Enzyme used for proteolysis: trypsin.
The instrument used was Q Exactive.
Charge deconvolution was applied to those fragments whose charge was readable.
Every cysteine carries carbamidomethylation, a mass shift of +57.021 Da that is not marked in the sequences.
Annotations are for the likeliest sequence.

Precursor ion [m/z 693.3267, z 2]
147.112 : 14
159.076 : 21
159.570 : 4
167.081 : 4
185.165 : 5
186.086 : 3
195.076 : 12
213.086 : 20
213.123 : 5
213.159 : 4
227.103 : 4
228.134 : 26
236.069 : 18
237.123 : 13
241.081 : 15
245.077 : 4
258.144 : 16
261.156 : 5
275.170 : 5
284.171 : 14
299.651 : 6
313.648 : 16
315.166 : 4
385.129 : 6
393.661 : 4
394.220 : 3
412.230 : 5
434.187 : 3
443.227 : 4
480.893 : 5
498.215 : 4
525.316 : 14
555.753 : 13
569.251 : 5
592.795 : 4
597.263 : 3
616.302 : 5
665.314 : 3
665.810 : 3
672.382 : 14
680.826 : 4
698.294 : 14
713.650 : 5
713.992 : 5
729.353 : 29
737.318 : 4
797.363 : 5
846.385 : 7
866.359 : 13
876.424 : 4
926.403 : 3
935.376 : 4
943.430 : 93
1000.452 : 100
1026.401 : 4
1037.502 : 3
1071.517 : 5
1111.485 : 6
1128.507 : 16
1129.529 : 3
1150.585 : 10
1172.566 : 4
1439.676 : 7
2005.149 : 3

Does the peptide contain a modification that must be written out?
No, none to report.

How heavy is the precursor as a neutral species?
First m/z − 1.00728, then × 2: 1384.639 Da.

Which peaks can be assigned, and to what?
y9 1000.452 | y8 943.430 | VQ internal 228.134 | b2 159.076 | y2 236.069 | y10 1128.507 | b3 258.144 | y10-H2O²⁺ 555.753 | b11 1150.585 | y7 846.385 | y10-NH3 1111.485 | PE internal 227.103 | b5 443.227 | QG internal 186.086 | b10 1037.502 | y8-NH3 926.403

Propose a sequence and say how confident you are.
#1 SAVQGPPERDLCG [99%]

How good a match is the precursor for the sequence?
With a calculated m/z of 693.3275, the error comes to -1.2 ppm.

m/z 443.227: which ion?
The ion at m/z 443.227 is b5, corresponding to the first 5 residues (SAVQG), charge 1+.

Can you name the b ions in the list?
b2, b3, b5, b10 and b11.